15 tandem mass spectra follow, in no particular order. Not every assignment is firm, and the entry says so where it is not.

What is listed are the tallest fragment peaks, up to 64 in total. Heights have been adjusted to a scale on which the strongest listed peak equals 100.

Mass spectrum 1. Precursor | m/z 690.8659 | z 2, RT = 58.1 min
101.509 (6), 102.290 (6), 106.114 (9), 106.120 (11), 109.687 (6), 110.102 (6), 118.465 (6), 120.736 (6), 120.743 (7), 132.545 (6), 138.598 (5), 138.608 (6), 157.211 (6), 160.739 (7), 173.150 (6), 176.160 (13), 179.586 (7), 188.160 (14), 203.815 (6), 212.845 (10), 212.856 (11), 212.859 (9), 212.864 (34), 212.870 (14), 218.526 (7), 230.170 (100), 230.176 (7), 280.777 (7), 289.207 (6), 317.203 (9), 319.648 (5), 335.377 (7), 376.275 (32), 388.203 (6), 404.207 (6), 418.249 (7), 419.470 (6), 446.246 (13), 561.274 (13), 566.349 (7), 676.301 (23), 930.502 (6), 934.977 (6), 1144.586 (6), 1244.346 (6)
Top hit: (tmt)-SEDDTIDK(tmt) (0.70)
Annotated peaks: y1 +K(tmt) (376.28), b1 +(tmt)-S (317.20), b2 +E (446.25), b3 +D (561.27), b4 +D (676.30), a1 (289.21), a2 (418.25), intact tag (230.17)

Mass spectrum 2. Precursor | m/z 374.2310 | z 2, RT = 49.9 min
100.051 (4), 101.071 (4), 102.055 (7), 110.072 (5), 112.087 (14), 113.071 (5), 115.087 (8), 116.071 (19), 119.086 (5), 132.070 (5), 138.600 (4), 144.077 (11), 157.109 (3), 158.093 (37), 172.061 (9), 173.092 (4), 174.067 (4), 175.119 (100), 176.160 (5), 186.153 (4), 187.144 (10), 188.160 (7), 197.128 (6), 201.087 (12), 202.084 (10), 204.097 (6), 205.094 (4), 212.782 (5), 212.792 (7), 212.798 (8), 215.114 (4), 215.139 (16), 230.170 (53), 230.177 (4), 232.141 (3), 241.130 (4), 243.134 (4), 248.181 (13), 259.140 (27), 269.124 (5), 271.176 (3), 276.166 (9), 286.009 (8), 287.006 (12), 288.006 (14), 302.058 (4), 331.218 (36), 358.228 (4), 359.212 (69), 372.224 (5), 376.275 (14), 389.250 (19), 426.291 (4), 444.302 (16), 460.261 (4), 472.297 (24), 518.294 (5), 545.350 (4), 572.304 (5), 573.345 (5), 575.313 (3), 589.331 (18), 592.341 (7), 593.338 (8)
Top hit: not identified

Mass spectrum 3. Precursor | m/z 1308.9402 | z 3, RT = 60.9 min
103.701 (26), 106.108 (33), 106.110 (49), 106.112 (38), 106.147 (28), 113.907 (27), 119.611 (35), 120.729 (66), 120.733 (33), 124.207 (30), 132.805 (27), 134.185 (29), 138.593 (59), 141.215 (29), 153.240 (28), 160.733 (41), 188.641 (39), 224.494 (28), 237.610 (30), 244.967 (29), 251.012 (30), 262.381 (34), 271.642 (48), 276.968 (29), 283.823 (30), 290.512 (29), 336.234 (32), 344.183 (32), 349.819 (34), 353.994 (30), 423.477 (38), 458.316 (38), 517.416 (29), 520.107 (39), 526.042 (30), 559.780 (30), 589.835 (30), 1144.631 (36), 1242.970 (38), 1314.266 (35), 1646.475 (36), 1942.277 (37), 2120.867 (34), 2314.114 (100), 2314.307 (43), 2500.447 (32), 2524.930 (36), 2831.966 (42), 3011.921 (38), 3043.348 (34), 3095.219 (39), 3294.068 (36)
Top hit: unassigned

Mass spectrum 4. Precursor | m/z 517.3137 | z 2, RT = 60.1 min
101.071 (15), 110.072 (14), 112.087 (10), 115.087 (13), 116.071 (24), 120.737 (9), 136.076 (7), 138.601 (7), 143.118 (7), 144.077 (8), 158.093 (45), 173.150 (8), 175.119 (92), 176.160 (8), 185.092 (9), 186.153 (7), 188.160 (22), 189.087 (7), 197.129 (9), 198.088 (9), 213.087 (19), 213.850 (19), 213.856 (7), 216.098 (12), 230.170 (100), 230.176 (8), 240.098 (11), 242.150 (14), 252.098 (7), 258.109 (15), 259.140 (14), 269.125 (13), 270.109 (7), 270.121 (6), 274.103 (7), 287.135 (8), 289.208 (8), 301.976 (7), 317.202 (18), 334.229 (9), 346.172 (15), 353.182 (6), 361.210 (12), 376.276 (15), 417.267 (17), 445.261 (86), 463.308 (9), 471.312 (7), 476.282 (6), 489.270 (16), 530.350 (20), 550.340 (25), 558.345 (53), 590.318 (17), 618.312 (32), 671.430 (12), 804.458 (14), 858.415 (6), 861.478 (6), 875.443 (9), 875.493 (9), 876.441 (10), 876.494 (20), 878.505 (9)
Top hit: (tmt)-SQLISTR (0.45)
Annotated peaks: y1 +R (175.12), y4 +IST (476.28), b1 +(tmt)-S (317.20), b2 +Q (445.26), b3 +L (558.35), b4 +I (671.43), y1-17 (158.09), y2-17 (259.14), y3-17 (346.17), a1 (289.21), a2 (417.27), a3 (530.35), imm. Q (101.07), imm. R-17 (112.09), intact tag (230.17)

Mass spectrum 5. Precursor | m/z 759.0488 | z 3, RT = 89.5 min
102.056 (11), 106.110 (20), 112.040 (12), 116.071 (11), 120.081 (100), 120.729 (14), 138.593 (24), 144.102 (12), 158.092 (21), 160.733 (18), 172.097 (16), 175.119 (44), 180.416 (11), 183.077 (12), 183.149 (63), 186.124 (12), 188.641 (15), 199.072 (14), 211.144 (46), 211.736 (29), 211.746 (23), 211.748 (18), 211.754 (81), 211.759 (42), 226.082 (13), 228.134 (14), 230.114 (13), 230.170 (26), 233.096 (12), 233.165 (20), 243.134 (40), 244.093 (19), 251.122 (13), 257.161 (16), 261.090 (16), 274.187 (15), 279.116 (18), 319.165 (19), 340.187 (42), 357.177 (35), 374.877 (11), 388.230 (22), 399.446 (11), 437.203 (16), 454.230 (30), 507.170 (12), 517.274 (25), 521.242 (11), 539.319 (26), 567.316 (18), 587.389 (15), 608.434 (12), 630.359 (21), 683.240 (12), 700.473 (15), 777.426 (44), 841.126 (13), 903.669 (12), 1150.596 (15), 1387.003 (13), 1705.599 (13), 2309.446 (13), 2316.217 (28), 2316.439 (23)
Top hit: (ac)-SAPLENLETQLEMFIENVR (0.90)
Elemental formula: C99H159N25O34S
Bonds covered: 7 of 18
Source protein: Mediator of RNA polymerase II transcription subunit 10 (MED10, Q9GYU7)
Annotated peaks: y1 +R (175.12), y2 +V (274.19), y3 +N (388.23), y4 +E (517.27), y5 +I (630.36), y6 +F (777.43), y9 +LEM (1150.60), y1-17 (158.09), y2-17 (257.16), b2-18 (183.08), a1 (102.06), internal PLE (340.19), internal LEN (357.18), internal PLEN (454.23), internal LEMF (521.24), internal PLENL (567.32), imm. F (120.08)

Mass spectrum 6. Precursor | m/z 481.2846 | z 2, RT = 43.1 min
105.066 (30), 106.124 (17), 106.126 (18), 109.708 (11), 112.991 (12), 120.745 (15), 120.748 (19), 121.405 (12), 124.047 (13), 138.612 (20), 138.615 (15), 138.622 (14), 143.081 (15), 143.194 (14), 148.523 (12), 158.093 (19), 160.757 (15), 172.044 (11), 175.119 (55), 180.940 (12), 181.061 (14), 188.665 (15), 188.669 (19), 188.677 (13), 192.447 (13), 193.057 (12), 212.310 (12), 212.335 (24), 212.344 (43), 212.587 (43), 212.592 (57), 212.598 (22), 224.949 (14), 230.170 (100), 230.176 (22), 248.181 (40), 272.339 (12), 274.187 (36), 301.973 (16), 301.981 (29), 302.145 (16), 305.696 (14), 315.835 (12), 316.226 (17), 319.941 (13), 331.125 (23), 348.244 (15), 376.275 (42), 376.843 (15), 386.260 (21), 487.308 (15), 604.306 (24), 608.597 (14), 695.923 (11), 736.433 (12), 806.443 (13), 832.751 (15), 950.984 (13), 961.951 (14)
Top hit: no confident match

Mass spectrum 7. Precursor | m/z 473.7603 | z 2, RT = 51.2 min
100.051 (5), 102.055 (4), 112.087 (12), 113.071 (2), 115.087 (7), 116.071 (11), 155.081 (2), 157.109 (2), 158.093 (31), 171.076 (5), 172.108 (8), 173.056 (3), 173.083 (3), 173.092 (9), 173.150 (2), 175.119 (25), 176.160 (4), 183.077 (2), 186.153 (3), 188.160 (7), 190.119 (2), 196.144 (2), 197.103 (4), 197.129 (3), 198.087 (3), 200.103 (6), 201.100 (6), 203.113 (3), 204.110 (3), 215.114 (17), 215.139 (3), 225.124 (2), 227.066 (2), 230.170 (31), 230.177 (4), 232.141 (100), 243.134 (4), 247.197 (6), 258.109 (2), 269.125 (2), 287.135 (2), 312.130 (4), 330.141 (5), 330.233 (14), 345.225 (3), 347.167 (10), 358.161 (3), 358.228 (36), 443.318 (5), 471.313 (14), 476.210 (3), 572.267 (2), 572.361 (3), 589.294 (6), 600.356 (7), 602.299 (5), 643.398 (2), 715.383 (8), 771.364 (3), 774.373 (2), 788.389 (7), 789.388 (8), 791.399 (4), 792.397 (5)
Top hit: (tmt)-AIGEDGR (0.35); alternatively (tmt)-AGIEDGR (0.10)
Annotated peaks under the best match: y1 +R (175.12), y2 +G (232.14), y3 +D (347.17), y4 +E (476.21), b3 +(tmt)-AIG (471.31), b4 +E (600.36), b5 +D (715.38), y1-18 (157.11), y1-17 (158.09), y2-17 (215.11), y3-17 (330.14), a3 (443.32), a4 (572.36), internal DG (173.06), imm. E (102.06), imm. R-17 (112.09), intact tag (230.17)

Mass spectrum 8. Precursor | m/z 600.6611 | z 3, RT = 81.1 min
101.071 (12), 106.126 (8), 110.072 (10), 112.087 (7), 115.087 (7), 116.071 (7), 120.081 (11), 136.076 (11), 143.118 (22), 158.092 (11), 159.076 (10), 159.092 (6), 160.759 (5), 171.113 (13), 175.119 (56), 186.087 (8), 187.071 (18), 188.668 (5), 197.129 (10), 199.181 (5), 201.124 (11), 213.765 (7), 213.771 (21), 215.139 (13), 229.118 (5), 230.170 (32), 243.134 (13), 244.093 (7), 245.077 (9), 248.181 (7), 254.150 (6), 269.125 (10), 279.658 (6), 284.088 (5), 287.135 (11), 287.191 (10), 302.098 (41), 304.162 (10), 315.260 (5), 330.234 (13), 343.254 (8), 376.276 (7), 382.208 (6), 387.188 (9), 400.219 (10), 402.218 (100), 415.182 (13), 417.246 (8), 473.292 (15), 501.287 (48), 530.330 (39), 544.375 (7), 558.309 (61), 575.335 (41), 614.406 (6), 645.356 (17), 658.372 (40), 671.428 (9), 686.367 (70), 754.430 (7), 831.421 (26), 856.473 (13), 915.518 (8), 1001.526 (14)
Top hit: no reliable match

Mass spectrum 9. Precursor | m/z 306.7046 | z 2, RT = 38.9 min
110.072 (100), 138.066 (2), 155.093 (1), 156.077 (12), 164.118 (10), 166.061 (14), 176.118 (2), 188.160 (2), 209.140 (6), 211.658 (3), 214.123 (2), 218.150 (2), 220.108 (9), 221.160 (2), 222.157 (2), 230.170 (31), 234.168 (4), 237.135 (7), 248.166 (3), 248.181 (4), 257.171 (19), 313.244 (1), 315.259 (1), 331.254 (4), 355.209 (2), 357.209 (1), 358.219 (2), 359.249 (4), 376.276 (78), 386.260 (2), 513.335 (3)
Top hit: no reliable match

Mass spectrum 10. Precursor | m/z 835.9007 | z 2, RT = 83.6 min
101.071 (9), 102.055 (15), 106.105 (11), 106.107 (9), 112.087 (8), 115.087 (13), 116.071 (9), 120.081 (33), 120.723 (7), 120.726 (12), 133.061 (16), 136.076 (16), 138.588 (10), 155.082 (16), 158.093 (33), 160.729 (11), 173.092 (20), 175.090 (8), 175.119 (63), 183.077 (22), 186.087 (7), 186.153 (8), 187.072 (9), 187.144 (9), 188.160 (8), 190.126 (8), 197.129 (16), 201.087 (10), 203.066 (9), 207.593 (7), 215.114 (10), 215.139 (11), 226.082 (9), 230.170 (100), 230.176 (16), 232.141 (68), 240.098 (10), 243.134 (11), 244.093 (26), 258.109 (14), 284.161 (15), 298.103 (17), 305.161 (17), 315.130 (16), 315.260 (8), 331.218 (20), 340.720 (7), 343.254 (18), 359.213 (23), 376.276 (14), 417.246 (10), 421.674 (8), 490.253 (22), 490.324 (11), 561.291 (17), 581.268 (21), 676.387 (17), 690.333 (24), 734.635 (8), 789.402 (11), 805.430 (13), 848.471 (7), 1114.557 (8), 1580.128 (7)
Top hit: (tmt)-EMAEVVSDFSDGR (0.95)
Elemental formula: C67[13C]4H112N17[15N]O26S
Bonds covered: 8 of 12
Source protein: E3 SUMO-protein ligase NSE2 (cerv, Q9VXT3)
Annotated peaks: y1 +R (175.12), y2 +G (232.14), y5 +FSD (581.27), b1 +(tmt)-E (359.21), b2 +M (490.25), b3 +A (561.29), b4 +E (690.33), b5 +V (789.40), y1-17 (158.09), y2-17 (215.11), a1 (331.22), imm. E (102.06), imm. R-17 (112.09), imm. F (120.08), intact tag (230.17)

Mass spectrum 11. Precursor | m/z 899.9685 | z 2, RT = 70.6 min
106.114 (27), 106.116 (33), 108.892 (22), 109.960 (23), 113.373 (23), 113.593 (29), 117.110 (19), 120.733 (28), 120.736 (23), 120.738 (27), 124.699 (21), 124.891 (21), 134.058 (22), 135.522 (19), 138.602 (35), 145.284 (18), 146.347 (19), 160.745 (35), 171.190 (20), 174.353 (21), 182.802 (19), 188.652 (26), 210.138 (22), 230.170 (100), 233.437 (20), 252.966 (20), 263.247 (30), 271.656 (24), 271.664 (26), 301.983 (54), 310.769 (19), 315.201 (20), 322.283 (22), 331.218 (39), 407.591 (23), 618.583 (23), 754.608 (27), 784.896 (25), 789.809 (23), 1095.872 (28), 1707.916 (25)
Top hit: no confident match

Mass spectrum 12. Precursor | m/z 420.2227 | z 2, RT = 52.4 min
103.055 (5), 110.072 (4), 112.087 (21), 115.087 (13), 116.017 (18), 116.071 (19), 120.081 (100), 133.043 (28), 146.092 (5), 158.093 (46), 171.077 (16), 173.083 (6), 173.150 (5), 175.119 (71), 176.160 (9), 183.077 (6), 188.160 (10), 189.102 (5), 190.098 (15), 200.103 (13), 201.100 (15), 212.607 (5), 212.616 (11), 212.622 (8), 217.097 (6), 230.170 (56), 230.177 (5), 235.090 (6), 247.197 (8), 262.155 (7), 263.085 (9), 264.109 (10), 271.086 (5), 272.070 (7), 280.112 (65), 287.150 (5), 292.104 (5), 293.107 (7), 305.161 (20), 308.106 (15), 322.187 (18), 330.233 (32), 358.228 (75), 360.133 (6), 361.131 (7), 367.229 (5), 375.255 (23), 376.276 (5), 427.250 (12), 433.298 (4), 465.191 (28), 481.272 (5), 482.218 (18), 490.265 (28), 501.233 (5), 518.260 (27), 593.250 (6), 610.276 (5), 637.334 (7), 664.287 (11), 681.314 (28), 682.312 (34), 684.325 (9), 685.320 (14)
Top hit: no confident match

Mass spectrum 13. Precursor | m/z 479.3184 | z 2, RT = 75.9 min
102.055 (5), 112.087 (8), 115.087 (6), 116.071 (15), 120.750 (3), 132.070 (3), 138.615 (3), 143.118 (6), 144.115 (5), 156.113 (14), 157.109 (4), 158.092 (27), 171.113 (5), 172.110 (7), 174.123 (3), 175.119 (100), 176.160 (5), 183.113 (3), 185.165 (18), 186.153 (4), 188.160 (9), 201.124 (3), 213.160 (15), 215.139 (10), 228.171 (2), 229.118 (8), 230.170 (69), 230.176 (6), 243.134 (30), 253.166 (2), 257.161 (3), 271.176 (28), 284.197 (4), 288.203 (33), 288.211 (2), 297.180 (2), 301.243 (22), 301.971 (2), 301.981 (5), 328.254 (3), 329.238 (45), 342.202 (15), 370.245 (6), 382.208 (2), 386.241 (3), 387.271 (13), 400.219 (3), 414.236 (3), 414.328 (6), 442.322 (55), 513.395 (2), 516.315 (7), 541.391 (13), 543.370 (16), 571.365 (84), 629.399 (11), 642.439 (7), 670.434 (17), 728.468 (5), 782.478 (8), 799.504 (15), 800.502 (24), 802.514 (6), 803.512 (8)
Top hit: unidentified

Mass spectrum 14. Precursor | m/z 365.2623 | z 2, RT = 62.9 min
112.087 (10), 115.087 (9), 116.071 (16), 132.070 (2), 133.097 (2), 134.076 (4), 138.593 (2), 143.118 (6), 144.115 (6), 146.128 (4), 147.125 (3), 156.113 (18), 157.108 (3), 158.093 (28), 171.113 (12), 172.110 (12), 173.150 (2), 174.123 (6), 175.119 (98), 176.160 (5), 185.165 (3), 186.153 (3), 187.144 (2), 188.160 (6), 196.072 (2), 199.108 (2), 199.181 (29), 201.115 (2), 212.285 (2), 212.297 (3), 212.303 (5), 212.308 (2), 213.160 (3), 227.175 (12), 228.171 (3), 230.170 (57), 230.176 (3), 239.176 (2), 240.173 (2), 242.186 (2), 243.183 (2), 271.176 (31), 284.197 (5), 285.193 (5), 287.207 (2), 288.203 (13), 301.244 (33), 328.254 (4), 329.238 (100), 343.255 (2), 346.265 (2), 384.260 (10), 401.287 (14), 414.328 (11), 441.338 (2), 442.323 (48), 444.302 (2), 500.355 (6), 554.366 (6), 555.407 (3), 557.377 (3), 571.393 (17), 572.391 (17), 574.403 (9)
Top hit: none found

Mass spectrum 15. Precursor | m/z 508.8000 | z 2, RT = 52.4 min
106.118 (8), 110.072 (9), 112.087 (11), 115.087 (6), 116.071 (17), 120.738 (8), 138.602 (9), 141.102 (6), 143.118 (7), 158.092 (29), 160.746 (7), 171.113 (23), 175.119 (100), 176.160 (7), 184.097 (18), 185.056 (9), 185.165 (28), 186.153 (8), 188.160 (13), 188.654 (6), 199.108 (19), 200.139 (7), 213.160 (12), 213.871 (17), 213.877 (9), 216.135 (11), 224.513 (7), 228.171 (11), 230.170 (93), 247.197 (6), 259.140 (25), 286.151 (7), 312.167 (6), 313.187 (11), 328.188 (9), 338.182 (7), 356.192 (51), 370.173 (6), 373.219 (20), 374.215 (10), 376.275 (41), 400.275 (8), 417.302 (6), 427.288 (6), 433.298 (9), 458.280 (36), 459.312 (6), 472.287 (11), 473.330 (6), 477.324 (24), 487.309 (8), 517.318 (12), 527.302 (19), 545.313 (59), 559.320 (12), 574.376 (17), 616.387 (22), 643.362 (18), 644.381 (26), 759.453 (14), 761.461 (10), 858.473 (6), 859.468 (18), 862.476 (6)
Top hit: no peptide assigned

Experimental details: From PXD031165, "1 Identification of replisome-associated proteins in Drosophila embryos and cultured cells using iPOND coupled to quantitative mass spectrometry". The sample material stems from Drosophila melanogaster. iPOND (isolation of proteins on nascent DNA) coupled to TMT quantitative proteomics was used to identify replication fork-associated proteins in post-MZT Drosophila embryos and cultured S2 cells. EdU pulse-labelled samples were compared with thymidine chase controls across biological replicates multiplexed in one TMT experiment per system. Conditions of this sample: material: whole embryos; time: 3-5 h after egg laying (post-MZT); extract: iPOND streptavidin pull-down of EdU-labelled nascent chromatin; multiplexed conditions: EdU pulse and thymidine chase replicates. Peptides were generated by digestion with trypsin. Ion dissociation was performed by HCD.